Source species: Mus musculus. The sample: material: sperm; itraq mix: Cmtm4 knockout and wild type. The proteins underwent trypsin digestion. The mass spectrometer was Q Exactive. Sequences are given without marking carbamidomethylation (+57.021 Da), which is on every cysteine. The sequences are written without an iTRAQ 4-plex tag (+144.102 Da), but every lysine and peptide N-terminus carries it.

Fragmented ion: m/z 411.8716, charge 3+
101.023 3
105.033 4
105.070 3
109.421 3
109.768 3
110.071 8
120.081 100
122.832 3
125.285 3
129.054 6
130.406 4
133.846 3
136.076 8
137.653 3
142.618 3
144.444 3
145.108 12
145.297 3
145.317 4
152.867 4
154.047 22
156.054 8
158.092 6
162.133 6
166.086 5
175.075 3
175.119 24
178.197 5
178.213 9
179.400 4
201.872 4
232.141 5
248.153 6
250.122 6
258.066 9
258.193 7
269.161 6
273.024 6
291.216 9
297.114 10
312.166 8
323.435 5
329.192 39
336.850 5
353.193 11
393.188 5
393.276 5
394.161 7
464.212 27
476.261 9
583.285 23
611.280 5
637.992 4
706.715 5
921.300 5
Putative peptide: MMGFFFPGR, probability 99%
Formula: C56[13C]3H84N13[15N]O11S2
Theoretical neutral mass: 1232.5956 Da
Mass error: -2.2 ppm
Cleavages seen: 6 of 8
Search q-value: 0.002
From protein: Bridge-like lipid transfer protein family member 2 (Bltp2, Q5SYL3)
Protein positions: 2025-2033
Fragment matches: {"120.081": "imm. F", "145.108": "whole tag", "158.092": "y(1)-17", "175.119": "y(1)", "232.141": "y(2)", "248.153": "a(1)", "312.166": "y(5)^2+", "329.192": "y(3)", "464.212": "b(3)", "476.261": "y(4)", "583.285": "a(4)", "611.280": "b(4)"}